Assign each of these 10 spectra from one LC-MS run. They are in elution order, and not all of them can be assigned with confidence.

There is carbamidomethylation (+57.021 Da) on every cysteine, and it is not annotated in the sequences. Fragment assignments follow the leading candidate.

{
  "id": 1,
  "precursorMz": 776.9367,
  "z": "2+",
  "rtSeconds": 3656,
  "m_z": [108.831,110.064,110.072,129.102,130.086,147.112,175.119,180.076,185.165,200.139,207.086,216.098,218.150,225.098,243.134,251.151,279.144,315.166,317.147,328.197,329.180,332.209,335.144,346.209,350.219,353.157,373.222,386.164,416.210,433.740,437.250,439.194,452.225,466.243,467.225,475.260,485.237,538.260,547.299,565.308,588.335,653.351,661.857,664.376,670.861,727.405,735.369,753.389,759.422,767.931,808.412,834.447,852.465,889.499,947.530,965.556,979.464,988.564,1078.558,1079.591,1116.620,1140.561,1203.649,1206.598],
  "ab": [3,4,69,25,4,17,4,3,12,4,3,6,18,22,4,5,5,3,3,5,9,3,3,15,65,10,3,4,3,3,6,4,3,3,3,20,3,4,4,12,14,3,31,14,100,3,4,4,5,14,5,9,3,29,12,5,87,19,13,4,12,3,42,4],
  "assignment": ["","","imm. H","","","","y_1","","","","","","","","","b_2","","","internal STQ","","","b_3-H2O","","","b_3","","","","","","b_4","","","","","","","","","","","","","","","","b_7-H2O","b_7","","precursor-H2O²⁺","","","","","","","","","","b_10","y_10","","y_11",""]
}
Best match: HLVSSTQRIGDALR, 25%; something unlisted, 75%

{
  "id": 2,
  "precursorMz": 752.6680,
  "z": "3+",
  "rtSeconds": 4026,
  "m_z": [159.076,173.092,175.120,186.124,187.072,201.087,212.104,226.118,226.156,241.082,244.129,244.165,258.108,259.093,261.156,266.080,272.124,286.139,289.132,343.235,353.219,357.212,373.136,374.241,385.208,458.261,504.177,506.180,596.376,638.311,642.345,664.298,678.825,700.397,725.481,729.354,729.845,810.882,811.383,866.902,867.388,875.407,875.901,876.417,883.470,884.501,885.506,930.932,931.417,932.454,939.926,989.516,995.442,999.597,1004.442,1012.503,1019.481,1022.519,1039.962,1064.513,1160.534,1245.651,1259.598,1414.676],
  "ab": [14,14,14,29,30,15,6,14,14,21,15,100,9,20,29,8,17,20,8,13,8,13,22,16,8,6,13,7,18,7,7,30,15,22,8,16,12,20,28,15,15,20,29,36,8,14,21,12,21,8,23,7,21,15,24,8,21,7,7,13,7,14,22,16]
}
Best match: not identified

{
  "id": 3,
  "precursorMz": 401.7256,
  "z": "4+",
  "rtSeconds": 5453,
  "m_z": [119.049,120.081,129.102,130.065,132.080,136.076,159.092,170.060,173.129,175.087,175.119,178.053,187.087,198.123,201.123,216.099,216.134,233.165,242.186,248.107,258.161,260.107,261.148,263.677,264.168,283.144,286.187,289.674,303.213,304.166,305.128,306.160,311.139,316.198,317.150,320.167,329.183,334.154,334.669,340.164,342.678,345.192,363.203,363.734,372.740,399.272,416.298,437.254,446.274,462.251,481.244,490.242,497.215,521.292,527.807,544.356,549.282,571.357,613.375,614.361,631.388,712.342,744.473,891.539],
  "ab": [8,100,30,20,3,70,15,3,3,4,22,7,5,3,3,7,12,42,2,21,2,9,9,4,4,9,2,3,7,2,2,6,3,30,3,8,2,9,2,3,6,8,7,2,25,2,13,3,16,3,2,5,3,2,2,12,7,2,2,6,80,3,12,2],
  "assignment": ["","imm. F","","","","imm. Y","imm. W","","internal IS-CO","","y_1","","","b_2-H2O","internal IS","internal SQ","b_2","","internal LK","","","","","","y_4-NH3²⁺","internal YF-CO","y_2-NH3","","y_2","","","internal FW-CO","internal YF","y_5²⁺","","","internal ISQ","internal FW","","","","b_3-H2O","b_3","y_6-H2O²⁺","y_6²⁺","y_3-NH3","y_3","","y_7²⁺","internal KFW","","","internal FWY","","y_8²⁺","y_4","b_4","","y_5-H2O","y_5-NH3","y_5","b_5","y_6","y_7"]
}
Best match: SKFWYFISQLKR selected as M+1, 90%

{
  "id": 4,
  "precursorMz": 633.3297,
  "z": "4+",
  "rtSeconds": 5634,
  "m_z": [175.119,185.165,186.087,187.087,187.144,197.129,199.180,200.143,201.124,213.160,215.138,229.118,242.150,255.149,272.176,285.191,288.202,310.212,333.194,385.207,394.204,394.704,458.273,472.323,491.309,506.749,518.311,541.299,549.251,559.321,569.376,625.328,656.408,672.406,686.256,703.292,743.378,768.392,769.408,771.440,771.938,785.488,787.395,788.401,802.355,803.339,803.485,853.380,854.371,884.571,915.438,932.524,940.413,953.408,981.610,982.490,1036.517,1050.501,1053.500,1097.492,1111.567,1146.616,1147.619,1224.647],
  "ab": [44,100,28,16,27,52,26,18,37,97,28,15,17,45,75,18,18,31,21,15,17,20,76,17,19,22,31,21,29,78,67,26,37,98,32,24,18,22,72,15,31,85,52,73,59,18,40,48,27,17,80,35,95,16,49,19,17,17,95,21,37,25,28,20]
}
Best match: unidentified

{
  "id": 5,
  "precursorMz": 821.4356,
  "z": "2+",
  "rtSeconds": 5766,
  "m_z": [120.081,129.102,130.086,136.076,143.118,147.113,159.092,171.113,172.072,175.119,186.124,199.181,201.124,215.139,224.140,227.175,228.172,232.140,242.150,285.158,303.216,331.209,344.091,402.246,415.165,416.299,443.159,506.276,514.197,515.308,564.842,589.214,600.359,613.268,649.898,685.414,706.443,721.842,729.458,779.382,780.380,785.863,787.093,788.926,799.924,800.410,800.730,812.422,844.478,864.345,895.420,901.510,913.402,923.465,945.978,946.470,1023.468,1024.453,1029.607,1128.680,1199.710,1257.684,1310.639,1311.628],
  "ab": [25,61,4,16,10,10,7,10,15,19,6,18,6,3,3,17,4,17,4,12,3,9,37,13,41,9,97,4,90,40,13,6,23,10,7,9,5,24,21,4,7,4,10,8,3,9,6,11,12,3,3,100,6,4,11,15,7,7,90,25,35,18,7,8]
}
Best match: no confident match

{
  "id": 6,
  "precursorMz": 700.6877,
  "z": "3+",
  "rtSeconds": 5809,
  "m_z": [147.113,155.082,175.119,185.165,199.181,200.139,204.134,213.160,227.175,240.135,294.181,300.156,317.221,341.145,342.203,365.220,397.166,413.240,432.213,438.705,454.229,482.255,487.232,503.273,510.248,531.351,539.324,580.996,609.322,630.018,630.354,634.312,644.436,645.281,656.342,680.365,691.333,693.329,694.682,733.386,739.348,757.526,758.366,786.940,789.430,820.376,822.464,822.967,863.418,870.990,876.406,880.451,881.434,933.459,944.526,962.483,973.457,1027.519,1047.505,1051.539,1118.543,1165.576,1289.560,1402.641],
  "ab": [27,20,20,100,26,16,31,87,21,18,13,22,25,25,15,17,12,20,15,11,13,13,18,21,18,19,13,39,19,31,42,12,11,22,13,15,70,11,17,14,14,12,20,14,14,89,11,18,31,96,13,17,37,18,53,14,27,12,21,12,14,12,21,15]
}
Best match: no reliable match

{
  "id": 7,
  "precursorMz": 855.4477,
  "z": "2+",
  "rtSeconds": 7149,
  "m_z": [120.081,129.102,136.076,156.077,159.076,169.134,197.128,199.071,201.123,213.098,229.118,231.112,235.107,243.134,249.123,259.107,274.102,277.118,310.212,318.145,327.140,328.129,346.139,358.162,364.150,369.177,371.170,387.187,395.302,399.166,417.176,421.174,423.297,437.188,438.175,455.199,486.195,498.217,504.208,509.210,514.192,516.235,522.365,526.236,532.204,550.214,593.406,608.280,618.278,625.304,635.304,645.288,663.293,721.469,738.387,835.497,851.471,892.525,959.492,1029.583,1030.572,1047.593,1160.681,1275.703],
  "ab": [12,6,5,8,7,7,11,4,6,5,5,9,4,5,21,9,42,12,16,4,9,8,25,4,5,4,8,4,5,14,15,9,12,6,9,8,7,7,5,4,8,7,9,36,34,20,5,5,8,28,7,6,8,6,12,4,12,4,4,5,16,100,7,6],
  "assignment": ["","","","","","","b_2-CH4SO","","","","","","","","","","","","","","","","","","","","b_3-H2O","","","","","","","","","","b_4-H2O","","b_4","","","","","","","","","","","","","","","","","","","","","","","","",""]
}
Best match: M(ox)IQDLRSHRDPIGR, 55%; something unlisted, 45%

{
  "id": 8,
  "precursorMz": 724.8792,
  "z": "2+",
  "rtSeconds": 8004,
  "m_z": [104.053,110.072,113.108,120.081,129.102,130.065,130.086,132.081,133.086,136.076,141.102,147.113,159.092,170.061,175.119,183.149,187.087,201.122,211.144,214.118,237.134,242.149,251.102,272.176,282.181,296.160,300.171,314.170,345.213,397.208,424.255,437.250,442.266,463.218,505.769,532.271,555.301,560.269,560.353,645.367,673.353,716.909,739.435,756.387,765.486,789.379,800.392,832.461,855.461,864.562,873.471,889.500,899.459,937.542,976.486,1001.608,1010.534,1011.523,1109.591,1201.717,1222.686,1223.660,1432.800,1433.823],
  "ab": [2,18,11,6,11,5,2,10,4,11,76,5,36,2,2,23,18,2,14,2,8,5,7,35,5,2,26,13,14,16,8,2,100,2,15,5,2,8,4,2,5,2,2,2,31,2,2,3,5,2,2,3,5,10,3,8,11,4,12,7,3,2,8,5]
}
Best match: unassigned

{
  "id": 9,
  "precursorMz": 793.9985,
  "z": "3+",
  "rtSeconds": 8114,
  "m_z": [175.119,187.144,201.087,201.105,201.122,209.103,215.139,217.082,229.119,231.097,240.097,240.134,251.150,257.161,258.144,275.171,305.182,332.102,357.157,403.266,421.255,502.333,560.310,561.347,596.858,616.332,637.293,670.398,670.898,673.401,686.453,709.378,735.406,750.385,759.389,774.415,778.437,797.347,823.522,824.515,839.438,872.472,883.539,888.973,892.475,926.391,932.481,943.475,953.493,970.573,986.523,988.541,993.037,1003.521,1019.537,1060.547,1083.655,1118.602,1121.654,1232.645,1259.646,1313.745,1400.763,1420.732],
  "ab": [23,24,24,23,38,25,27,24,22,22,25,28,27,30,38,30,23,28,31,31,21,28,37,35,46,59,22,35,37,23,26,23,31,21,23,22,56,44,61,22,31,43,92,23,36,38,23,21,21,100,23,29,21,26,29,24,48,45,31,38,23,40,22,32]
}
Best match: none found

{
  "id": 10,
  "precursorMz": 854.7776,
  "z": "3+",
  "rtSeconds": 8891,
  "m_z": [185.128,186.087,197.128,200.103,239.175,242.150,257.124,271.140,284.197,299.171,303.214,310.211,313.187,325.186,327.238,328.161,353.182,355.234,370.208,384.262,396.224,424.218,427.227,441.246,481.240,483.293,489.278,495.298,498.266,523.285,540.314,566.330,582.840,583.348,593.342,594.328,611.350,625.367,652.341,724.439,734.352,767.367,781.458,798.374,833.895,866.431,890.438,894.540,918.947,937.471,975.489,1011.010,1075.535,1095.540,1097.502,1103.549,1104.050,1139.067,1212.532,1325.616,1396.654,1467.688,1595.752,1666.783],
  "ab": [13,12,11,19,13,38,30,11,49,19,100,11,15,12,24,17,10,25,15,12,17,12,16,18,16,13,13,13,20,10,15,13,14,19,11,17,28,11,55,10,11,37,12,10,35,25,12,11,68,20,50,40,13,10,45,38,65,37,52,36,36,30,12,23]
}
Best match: none found

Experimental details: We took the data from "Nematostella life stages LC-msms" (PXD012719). In terms of species, the sample is from Nematostella vectensis. The proteins were cleaved with trypsin. Fragmentation: HCD; instrument: Q Exactive.